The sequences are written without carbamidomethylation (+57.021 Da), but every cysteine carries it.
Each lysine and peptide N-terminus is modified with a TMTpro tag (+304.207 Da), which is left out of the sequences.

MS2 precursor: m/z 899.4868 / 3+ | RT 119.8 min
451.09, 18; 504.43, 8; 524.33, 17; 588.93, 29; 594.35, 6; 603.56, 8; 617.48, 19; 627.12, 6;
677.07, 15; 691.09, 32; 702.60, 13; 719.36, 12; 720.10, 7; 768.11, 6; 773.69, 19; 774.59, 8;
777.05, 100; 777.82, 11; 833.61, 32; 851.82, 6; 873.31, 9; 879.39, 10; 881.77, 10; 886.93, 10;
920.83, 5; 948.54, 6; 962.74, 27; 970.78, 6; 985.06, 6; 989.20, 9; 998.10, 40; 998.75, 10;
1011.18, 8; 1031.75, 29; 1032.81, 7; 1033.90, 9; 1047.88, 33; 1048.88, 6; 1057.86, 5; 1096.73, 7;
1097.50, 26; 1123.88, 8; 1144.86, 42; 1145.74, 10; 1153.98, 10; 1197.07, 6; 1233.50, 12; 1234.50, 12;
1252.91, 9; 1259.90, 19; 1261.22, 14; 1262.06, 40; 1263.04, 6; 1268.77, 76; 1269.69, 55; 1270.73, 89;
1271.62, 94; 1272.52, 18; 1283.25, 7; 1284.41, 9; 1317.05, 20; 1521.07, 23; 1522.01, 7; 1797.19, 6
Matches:
1. KYFEGFGDIEEAVVITDR: 99%
Mods: only the fixed ones
Chemical formula: C111[13C]14H192N24[15N]4O37
Mass error: +1.2 ppm
Cleavages seen: 13 of 17
Species: Homo sapiens
Order taken from the database: K1-Y2, F3-E4, T16-D17
Annotation: {"451.09": "b2 2+", "504.43": "y4", "588.93": "b4 2+", "603.56": "y5", "617.48": "b5 2+", "691.09": "b6 2+", "702.60": "y6", "773.69": "y7", "774.59": "y7 isotope", "777.05": "b8 2+", "833.61": "b9 2+", "962.74": "b11 2+", "989.20": "b12-H2O 2+", "998.10": "b12 2+", "1031.75": "y9", "1032.81": "y9 isotope", "1047.88": "b3 or b13 2+", "1097.50": "b14 2+", "1144.86": "y10", "1145.74": "y10 isotope", "1153.98": "b15 2+", "1252.91": "b17-H2O 2+", "1259.90": "y11", "1262.06": "b17 2+", "1521.07": "y14", "1522.01": "y14 isotope", "1797.19": "y16"}

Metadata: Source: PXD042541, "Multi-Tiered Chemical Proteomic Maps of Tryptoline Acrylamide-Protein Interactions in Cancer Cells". The analysed material came from Homo sapiens. Sample details: strain: Ramos; material: cells. Digestion was done with trypsin. Fragmentation was carried out by CID. Fragment masses are of low resolution, good to about 0.5 m/z.